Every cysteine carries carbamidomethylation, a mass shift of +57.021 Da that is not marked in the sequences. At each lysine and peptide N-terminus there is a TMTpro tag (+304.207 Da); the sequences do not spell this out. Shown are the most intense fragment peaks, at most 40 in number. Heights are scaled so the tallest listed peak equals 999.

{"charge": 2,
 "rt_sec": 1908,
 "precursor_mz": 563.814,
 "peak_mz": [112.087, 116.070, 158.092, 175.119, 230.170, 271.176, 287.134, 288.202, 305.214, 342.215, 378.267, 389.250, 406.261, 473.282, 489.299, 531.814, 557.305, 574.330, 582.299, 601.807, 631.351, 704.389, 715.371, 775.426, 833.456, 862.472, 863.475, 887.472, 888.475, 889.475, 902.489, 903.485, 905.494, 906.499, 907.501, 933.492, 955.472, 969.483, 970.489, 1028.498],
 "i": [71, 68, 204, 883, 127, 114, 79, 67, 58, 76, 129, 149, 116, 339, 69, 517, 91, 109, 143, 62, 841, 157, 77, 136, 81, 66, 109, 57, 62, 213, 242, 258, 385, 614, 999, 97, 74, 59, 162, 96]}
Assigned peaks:
y1: 175.119
y2: 288.202
y4: 473.282
y5: 574.330
b1: 406.261
y1-NH3: 158.092
y2-NH3: 271.176
y3-NH3: 342.215
y5-NH3: 557.305
b2-CH4SO: 489.299
b4-CH4SO: 704.389
b5-CH4SO: 775.426
a1: 378.267
precursor-CH4SO^2+: 531.814
internal TNA: 287.134
immonium R-NH3: 112.087
whole tag: 305.214
Candidate: TM(+15.99)TNALR
Confidence: secure
Chemical formula: C40[13C]7H84N12[15N]2O15S
Theoretical neutral mass: 1125.6137 Da
Explained intensity: 39%
Backbone bonds with an ion: 5 of 6
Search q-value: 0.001

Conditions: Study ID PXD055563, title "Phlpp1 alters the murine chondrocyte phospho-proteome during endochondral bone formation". The sample originates from Mus musculus. Recorded for this sample: material: chondrocytes; extract: total protein (unenriched); fraction: 10. Digestion was done with trypsin. Acquisition instrument: Orbitrap Fusion Lumos.